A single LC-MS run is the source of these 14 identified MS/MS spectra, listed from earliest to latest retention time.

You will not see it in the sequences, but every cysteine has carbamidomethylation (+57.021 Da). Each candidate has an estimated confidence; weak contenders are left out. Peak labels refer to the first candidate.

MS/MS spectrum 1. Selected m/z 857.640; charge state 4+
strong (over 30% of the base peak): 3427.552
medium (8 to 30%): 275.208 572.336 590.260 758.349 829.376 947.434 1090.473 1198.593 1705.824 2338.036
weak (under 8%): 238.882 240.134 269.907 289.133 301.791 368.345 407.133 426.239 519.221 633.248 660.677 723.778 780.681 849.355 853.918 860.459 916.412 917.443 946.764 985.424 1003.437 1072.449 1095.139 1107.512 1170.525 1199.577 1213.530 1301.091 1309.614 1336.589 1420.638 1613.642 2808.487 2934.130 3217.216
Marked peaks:
- 275.21: y2 +KK
- 572.34: y5 +PAE
- 860.46: y7 +CK
- 1107.51: y9 +SC
- 1309.61: y11 +TT
- 1705.82: y15
- 917.44: y16²⁺ +K
- 2338.04: y20
- 946.76: y26³⁺
- 519.22: b4
- 590.26: b5 +A
- 758.35: b7 +PA
- 829.38: b8 +A
- 916.41: b9 +S
- 1003.44: b10 +S
- 1090.47: b11 +S
- 1420.64: y12-H2O
- 985.42: b10-H2O
- 1072.45: b11-H2O
- 1170.53: b12-NH3
- 240.13: internal APA
- 289.13: internal CK
Peptide call: KTECAPAASSSPSCCKPVAETTSCCKPAEKK, probability 90%
Modifications: only the fixed ones | Elemental formula: C137H231N41O51S5 | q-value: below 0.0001 | Order not shown by the fragments: K1-C4, P6-A7, P12-C15, P17-E20, S23-C24, C25-K26, P27-E29

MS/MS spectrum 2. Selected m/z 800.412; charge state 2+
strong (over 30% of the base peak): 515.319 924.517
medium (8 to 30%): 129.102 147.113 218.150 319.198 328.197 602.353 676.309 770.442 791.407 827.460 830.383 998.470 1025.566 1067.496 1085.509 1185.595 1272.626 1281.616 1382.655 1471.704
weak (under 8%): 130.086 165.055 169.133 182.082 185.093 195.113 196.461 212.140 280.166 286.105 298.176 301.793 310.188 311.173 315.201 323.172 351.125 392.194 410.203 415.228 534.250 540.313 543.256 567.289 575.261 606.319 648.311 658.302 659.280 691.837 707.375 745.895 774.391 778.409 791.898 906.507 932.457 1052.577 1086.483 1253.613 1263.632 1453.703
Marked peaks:
- 147.11: y1 +K
- 218.15: y2 +A
- 319.20: y3 +T
- 515.32: y5 +PV
- 602.35: y6 +S
- 770.44: y8 +PA
- 827.46: y9 +G
- 924.52: y10 +P
- 1025.57: y11 +T
- 1185.60: y12 +C
- 1272.63: y13 +S
- 1471.70: y15 +AQ
- 328.20: b3 +KAQ
- 415.23: b4 +S
- 575.26: b5 +C
- 676.31: b6 +T
- 830.38: b8 +PG
- 998.47: b10 +PA
- 1085.51: b11 +S
- 543.26: b11²⁺
- 1281.62: b13 +PV
- 1382.66: b14 +T
- 691.84: b14²⁺
- 1453.70: b15 +A
- 129.10: y1-H2O
- 130.09: y1-NH3
- 906.51: y10-H2O
- 310.19: b3-H2O
- 311.17: b3-NH3
- 658.30: b6-H2O
- 659.28: b6-NH3
- 1067.50: b11-H2O
- 534.25: b11-H2O²⁺
- 1263.63: b13-H2O
- 648.31: a6
- 791.41: prec-H2O²⁺
- 791.90: prec-NH3²⁺
- 185.09: internal SP
- 280.17: internal PVT-H2O
- 298.18: internal PVT
- 323.17: internal PGPA
- 410.20: internal PGPAS
Peptide call: KAQSCTPGPASPVTAK, probability 99%
Modifications: only the fixed ones | Elemental formula: C67H114N20O23S | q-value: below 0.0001 | Order not shown by the fragments: A2-Q3, P9-A10, P12-V13

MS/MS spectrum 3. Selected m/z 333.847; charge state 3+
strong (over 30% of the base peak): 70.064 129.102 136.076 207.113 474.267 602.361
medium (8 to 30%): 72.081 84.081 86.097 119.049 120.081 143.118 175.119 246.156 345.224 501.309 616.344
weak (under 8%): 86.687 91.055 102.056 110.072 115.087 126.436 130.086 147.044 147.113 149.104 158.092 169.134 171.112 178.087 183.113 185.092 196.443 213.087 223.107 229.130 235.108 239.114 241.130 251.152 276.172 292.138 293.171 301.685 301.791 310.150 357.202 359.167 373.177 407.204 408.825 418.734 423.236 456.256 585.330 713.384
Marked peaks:
- 175.12: y1 +R
- 246.16: y2 +A
- 345.22: y3 +V
- 474.27: y4 +E
- 602.36: y5 +K
- 301.69: y5²⁺
- 418.73: y7²⁺ +SF
- 158.09: y1-NH3
- 229.13: y2-NH3
- 456.26: y4-H2O
- 585.33: y5-NH3
- 293.17: y5-NH3²⁺
- 223.11: a2
- 143.12: internal VA-CO
- 171.11: internal VA
- 207.11: internal SF-CO
- 235.11: internal SF
- 276.17: internal FK
- 72.08: immonium V
- 84.08: immonium K-NH3
- 102.06: immonium E
- 120.08: immonium F
- 136.08: immonium Y
Peptide call: YSFKEVAR, probability 99%
Modifications: none | Elemental formula: C46H70N12O13 | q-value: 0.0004 | Order not shown by the fragments: S2-F3

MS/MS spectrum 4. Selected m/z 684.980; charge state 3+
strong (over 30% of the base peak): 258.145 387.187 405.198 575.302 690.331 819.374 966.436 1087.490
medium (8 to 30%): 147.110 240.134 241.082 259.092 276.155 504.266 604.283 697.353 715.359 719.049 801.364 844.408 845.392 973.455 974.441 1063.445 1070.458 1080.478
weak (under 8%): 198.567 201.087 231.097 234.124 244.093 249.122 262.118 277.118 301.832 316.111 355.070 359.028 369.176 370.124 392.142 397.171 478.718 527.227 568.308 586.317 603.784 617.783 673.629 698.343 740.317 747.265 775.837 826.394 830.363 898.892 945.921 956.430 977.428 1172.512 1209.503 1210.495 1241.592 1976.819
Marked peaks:
- 147.11: y1 +K
- 276.16: y2 +E
- 405.20: y3 +E
- 504.27: y4 +V
- 575.30: y5 +A
- 690.33: y6 +D
- 819.37: y7 +E
- 966.44: y8 +F
- 1080.48: y9 +N
- 258.15: b2 +KE
- 586.32: b5 +KAE
- 715.36: b6 +E
- 844.41: b7 +E
- 973.46: b8 +E
- 1087.49: b9 +N
- 617.78: b10²⁺ +F
- 387.19: y3-H2O
- 801.36: y7-H2O
- 1063.45: y9-NH3
- 240.13: b2-H2O
- 568.31: b5-H2O
- 697.35: b6-H2O
- 698.34: b6-NH3
- 826.39: b7-H2O
- 956.43: b8-NH3
- 478.72: b8-NH3²⁺
- 1070.46: b9-NH3
- 201.09: internal AE
- 231.10: internal EE-CO
- 234.12: internal NF-CO
- 241.08: internal EE-H2O
- 244.09: internal EN
- 249.12: internal FE-CO
- 259.09: internal EE
- 262.12: internal NF
- 277.12: internal FE
- 316.11: internal EDA
- 392.14: internal FED
Peptide call: KEKAEEEENFEDAVEEK, probability 99%
Modifications: none | Elemental formula: C86H133N21O37 | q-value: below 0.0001 | Order not shown by the fragments: K1-E2, K3-E5

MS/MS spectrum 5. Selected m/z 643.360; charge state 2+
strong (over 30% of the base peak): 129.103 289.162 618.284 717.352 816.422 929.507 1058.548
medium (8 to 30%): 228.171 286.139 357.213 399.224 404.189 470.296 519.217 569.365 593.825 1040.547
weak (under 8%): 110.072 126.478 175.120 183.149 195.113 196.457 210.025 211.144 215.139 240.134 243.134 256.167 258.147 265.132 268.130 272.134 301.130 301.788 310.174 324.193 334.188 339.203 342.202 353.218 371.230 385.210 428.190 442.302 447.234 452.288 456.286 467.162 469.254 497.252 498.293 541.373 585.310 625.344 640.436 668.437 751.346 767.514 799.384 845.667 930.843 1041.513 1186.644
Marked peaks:
- 175.12: y1 +R
- 289.16: y2 +N
- 404.19: y3 +D
- 519.22: y4 +D
- 618.28: y5 +V
- 717.35: y6 +V
- 816.42: y7 +V
- 929.51: y8 +I
- 1058.55: y9 +E
- 1186.64: y10 +K
- 593.83: y10²⁺
- 228.17: b2 +VK
- 357.21: b3 +E
- 470.30: b4 +I
- 569.37: b5 +V
- 668.44: b6 +V
- 272.13: y2-NH3
- 301.13: y5-NH3²⁺
- 1041.51: y9-NH3
- 585.31: y10-NH3²⁺
- 211.14: b2-NH3
- 339.20: b3-H2O
- 452.29: b4-H2O
- 442.30: a4
- 541.37: a5
- 640.44: a6
- 215.14: internal EI-CO
- 240.13: internal KE-H2O
- 243.13: internal EI
- 258.15: internal KE
- 324.19: internal EIV-H2O
- 342.20: internal EIV
- 353.22: internal KEI-H2O
- 371.23: internal KEI
Peptide call: VKEIVVVDDNR, probability 99%
Modifications: none | Elemental formula: C55H96N16O19 | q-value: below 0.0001 | Order not shown by the fragments: none

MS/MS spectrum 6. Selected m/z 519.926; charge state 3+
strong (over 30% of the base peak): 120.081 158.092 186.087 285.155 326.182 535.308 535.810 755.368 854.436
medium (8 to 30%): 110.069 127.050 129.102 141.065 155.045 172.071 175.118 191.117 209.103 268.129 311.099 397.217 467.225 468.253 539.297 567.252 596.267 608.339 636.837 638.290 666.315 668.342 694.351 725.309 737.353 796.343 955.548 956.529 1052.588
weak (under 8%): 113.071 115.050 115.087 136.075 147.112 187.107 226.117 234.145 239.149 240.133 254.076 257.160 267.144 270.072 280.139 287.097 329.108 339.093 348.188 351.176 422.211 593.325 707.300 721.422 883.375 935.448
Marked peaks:
- 175.12: y1 +R
- 535.31: y9²⁺
- 172.07: b2 +GN
- 287.10: b3 +D
- 158.09: y1-NH3
- 955.55: y8-NH3
- 1052.59: y9-NH3
- 155.05: b2-NH3
- 270.07: b3-NH3
Peptide call: GNDSDPSALREQIR, probability 90%
Modifications: none | Elemental formula: C62H104N22O25 | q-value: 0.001 | Order not shown by the fragments: G1-N2, S4-D5, P6-I13
Likely also present: FTKGEISAEEYER [z=3] - y3 467.23, y4 596.27, y5 725.31, y6 796.34, y7 883.38

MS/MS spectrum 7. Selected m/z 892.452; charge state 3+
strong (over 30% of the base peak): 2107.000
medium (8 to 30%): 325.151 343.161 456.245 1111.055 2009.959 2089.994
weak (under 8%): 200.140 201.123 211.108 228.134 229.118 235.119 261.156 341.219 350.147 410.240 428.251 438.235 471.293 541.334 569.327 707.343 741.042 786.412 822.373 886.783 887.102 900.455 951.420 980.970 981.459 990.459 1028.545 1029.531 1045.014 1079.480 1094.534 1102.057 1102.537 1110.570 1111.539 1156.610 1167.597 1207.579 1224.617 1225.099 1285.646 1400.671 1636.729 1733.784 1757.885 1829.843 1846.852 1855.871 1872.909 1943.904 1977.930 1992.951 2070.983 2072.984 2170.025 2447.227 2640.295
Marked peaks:
- 261.16: y2 +NK
- 471.29: y4 +PL
- 786.41: y7 +SNN
- 900.46: y8 +N
- 1028.55: y9 +K
- 1156.61: y10 +Q
- 1285.65: y11 +E
- 1400.67: y12 +D
- 1757.89: y15 +TQK
- 1872.91: y16 +D
- 2009.96: y17 +H
- 2107.00: y18 +P
- 1110.57: y19²⁺ +L
- 2447.23: y21 +NI
- 229.12: b2 +EV
- 343.16: b3 +N
- 456.25: b4 +I
- 569.33: b5 +L
- 1855.87: y16-NH3
- 1992.95: y17-NH3
- 2089.99: y18-NH3
- 1045.01: y18-H2O²⁺
- 1102.06: y19-NH3²⁺
- 211.11: b2-H2O
- 325.15: b3-H2O
- 438.24: b4-H2O
- 2072.98: b18-H2O
- 1094.53: b19-NH3²⁺
- 201.12: a2
- 428.25: a4
- 541.33: a5
- 886.78: prec-NH3³⁺
- 200.14: internal NI-CO
- 228.13: internal NI
- 235.12: internal PH
- 341.22: internal NIL
- 350.15: internal PHD
- 707.34: internal PHDTQK
Peptide call: EVNILPHDTQKDEQKNSNNPLNK, probability 99%
Modifications: none | Elemental formula: C112H183N35O41 | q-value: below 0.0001 | Order not shown by the fragments: E1-V2, T9-K11, S17-N19, P20-L21, N22-K23

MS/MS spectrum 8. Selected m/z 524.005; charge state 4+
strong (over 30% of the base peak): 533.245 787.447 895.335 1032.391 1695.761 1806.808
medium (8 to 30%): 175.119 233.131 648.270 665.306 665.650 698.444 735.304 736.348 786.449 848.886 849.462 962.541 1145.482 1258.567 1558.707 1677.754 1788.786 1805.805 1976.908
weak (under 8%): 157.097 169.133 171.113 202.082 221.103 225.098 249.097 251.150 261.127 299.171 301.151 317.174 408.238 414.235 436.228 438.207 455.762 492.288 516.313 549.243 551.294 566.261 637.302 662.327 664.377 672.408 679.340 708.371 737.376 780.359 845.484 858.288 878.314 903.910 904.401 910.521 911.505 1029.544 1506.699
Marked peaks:
- 175.12: y1 +R
- 533.25: y4 +GWD
- 648.27: y5 +D
- 735.30: y6 +S
- 895.34: y7 +C
- 1032.39: y8 +H
- 1145.48: y9 +I
- 1258.57: y10 +L
- 736.35: y12²⁺ +NV
- 1558.71: y13 +S
- 1695.76: y14 +H
- 665.31: y17³⁺ +GIQ
- 157.10: b2 +VG
- 878.31: y7-NH3
- 1677.75: y14-H2O
- 1805.81: y15-H2O
- 1806.81: y15-NH3
- 903.91: y15-NH3²⁺
- 1976.91: y17-NH3
- 171.11: internal GI
- 202.08: internal SN
- 225.10: internal HS
- 251.15: internal IH
- 299.17: internal GIQ
- 301.15: internal SNV
- 414.24: internal SNVL
- 436.23: internal GIQH
- 438.21: internal HSNV
Peptide call: VGIQHSNVLIHCSDGWDR, probability 99%
Modifications: only the fixed ones | Elemental formula: C89H137N29O28S | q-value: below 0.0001 | Order not shown by the fragments: I3-Q4, N7-V8, G15-D17

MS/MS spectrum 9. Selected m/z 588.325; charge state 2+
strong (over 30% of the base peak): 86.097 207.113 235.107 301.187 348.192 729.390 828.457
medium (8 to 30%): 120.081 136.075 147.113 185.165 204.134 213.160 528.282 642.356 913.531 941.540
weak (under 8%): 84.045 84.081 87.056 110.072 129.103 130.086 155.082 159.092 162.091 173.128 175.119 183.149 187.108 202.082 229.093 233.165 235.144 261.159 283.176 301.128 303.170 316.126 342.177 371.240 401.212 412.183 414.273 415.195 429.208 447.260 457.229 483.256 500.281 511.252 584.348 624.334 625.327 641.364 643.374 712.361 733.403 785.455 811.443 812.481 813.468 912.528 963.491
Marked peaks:
- 147.11: y1 +K
- 204.13: y2 +G
- 301.19: y3 +P
- 414.27: y4 +L
- 642.36: y6 +NN
- 729.39: y7 +S
- 828.46: y8 +V
- 941.54: y9 +L
- 235.11: b2 +SF
- 348.19: b3 +L
- 447.26: b4 +V
- 129.10: y1-H2O
- 130.09: y1-NH3
- 187.11: y2-NH3
- 283.18: y3-H2O
- 625.33: y6-NH3
- 712.36: y7-NH3
- 207.11: a2
- 155.08: internal PG
- 185.17: internal LV-CO
- 202.08: internal SN
- 213.16: internal LV
- 229.09: internal NN
- 233.17: internal FL-CO
- 261.16: internal FL
- 316.13: internal SNN
- 342.18: internal NNL
- 415.20: internal VSNN
- 429.21: internal SNNL
- 84.08: immonium K-NH3
- 86.10: immonium L/I
- 87.06: immonium N
- 120.08: immonium F
Peptide call: SFLVSNNLPGK, probability 99%
Modifications: none | Elemental formula: C53H86N14O16 | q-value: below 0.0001 | Order not shown by the fragments: S1-F2

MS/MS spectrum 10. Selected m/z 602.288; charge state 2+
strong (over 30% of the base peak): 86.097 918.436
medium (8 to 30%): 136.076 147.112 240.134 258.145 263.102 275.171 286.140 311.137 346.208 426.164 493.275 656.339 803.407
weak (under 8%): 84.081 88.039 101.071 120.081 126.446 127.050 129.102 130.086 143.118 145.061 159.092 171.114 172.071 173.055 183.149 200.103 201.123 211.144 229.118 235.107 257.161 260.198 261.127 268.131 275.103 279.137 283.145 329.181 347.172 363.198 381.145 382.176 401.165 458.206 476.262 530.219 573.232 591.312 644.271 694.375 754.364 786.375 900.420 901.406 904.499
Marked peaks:
- 147.11: y1 +K
- 275.17: y2 +Q
- 346.21: y3 +A
- 493.28: y4 +F
- 656.34: y5 +Y
- 803.41: y6 +F
- 918.44: y7 +D
- 173.06: b2 +DG
- 286.14: b3 +I
- 401.17: b4 +D
- 129.10: y1-H2O
- 130.09: y1-NH3
- 257.16: y2-H2O
- 329.18: y3-NH3
- 786.38: y6-NH3
- 900.42: y7-H2O
- 901.41: y7-NH3
- 268.13: b3-H2O
- 530.22: b5-H2O
- 88.04: a1
- 145.06: a2
- 258.15: a3
- 143.12: internal GI-CO
- 171.11: internal GI
- 200.10: internal AQ
- 201.12: internal ID-CO
- 229.12: internal ID
- 235.11: internal DF-CO
- 263.10: internal DF
- 283.15: internal FY-CO
- 311.14: internal FY
- 347.17: internal FAQ
- 382.18: internal YFA
- 426.16: internal DFY
- 458.21: internal FYF
- 573.23: internal DFYF
- 84.08: immonium K-NH3
- 86.10: immonium L/I
- 101.07: immonium Q
- 120.08: immonium F
- 136.08: immonium Y
Peptide call: DGIDFYFAQK, probability 99%
Modifications: none | Elemental formula: C57H78N12O17 | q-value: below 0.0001 | Order not shown by the fragments: D1-G2

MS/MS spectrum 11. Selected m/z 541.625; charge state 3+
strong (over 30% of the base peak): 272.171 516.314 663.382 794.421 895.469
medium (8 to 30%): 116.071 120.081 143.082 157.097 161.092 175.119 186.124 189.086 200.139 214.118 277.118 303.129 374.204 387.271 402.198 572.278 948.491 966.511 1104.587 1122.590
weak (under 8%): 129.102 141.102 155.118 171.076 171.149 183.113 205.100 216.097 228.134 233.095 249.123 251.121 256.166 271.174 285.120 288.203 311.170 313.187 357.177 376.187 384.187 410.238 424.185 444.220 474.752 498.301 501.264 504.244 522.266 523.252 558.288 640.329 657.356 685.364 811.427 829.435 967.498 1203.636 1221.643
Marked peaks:
- 175.12: y1 +R
- 288.20: y2 +L
- 387.27: y3 +V
- 516.31: y4 +E
- 663.38: y5 +F
- 794.42: y6 +M
- 895.47: y7 +T
- 966.51: y8 +A
- 1122.59: y10 +GV
- 189.09: b2 +ST
- 303.13: b3 +N
- 402.20: b4 +V
- 501.26: b5 +V
- 558.29: b6 +G
- 657.36: b7 +V
- 829.44: b9 +AT
- 271.17: y2-NH3
- 498.30: y4-H2O
- 948.49: y8-H2O
- 474.75: y8-H2O²⁺
- 1104.59: y10-H2O
- 171.08: b2-H2O
- 285.12: b3-H2O
- 384.19: b4-H2O
- 640.33: b7-NH3
- 811.43: b9-H2O
- 161.09: a2
- 374.20: a4
- 129.10: internal VG-CO
- 157.10: internal VG
- 186.12: internal NV-CO
- 205.10: internal TM-CO
- 214.12: internal NV
- 216.10: internal TN
- 228.13: internal GVA
- 233.10: internal TM
- 249.12: internal FE-CO
- 256.17: internal VVG
- 277.12: internal FE
- 313.19: internal NVV
- 376.19: internal FEV
- 120.08: immonium F
Peptide call: STNVVGVATMFEVLR, probability 99%
Modifications: none | Elemental formula: C71H119N19O22S | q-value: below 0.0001 | Order not shown by the fragments: S1-T2

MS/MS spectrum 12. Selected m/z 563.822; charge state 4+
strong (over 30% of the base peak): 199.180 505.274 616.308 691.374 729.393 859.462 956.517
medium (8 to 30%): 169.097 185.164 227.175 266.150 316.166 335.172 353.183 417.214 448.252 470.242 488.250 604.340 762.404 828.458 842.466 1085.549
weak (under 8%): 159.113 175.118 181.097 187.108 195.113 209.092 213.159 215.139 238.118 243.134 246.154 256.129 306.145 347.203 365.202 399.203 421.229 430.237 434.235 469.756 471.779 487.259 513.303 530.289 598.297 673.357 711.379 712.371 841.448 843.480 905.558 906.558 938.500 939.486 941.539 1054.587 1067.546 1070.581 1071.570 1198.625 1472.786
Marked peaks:
- 175.12: y1 +R
- 246.15: y2 +A
- 347.20: y3 +T
- 448.25: y4 +T
- 505.27: y5 +G
- 604.34: y6 +V
- 691.37: y7 +S
- 762.40: y8 +A
- 859.46: y9 +P
- 430.24: y9²⁺
- 956.52: y10 +P
- 1085.55: y11 +E
- 1198.63: y12 +I
- 227.18: b2 +LI
- 842.47: b8
- 487.26: y5-H2O
- 488.25: y5-NH3
- 673.36: y7-H2O
- 841.45: y9-H2O
- 421.23: y9-H2O²⁺
- 938.50: y10-H2O
- 939.49: y10-NH3
- 469.76: y10-H2O²⁺
- 470.24: y10-NH3²⁺
- 1067.55: y11-H2O
- 199.18: a2
- 159.11: internal SV-CO
- 169.10: internal PA
- 185.16: internal IV-CO
- 187.11: internal SV
- 195.11: internal PP
- 213.16: internal IV
- 215.14: internal IE-CO
- 238.12: internal PAS-H2O
- 243.13: internal IE
- 256.13: internal PAS
- 266.15: internal PPA
- 316.17: internal PAF
- 353.18: internal PPAS
- 417.21: internal PAFT
- 616.31: internal PAFTAQ
Peptide call: LIPAFTAQIVIEPPASVGTTAR, probability 99%
Modifications: none | Elemental formula: C103H170N26O30 | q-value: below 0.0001 | Order not shown by the fragments: P3-Q8, I9-V10

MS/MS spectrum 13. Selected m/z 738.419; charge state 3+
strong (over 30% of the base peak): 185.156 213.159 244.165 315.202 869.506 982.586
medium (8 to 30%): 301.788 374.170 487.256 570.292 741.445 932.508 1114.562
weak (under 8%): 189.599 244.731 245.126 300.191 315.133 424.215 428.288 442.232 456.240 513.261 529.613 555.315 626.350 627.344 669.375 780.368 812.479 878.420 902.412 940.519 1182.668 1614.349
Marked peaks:
- 244.17: y2 +PK
- 315.20: y3 +A
- 428.29: y4 +I
- 741.45: y7 +AEL
- 812.48: y8 +A
- 869.51: y9 +G
- 982.59: y10 +I
- 213.16: b2 +LV
- 300.19: b3 +S
- 456.24: b5-H2O
- 1114.56: b11-H2O
- 245.13: internal PF
- 374.17: internal PFE
- 487.26: internal PFEL
Peptide call: LVSSSAPFELTVIGAAELIAPK, probability 90%
Modifications: none | Elemental formula: C102H169N23O31 | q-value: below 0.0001 | Order not shown by the fragments: L1-V2, S4-V12, A16-L18, P21-K22

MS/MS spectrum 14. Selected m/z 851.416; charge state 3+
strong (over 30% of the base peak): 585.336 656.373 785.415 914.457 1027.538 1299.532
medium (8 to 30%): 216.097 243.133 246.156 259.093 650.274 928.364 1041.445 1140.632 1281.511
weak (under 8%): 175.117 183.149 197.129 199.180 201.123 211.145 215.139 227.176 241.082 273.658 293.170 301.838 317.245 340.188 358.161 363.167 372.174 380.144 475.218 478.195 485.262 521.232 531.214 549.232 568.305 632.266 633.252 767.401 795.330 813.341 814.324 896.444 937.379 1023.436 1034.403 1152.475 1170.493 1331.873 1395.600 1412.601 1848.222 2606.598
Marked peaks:
- 175.12: y1 +R
- 246.16: y2 +A
- 585.34: y5 +PLE
- 293.17: y5²⁺
- 656.37: y6 +A
- 785.42: y7 +E
- 914.46: y8 +E
- 1027.54: y9 +L
- 1140.63: y10 +L
- 216.10: b2 +TN
- 363.17: b3 +F
- 478.20: b4 +D
- 549.23: b5 +A
- 650.27: b6 +T
- 813.34: b7 +Y
- 928.36: b8 +D
- 1041.45: b9 +L
- 1170.49: b10 +E
- 1299.53: b11 +E
- 1412.60: b12 +L
- 568.31: y5-NH3
- 767.40: y7-H2O
- 896.44: y8-H2O
- 531.21: b5-H2O
- 632.27: b6-H2O
- 633.25: b6-NH3
- 795.33: b7-H2O
- 1023.44: b9-H2O
- 1152.48: b10-H2O
- 1281.51: b11-H2O
- 1395.60: b12-NH3
- 521.23: a5
- 183.15: internal PL-CO
- 199.18: internal LL-CO
- 211.15: internal PL
- 215.14: internal LE-CO
- 227.18: internal LL
- 241.08: internal EE-H2O
- 243.13: internal LE
- 259.09: internal EE
- 340.19: internal PLE
- 358.16: internal DLE
- 372.17: internal LEE
- 380.14: internal TYD
- 485.26: internal LEEL
Peptide call: TNFDATYDLEELLLEEAPLEAR, probability 99%
Modifications: none | Elemental formula: C113H174N26O41 | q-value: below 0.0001 | Order not shown by the fragments: T1-N2, P18-E20

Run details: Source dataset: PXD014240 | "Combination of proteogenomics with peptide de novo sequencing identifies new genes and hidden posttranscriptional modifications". The specimen is from Sordaria macrospora. Conditions of this sample: strain: R19027 (wild type); genotype: wild type; genome: PRJNA391581; material: mycelium; time: 7 days; medium: BMM liquid medium; method: trypsin digestion, pH 8. The peptides result from digestion with trypsin.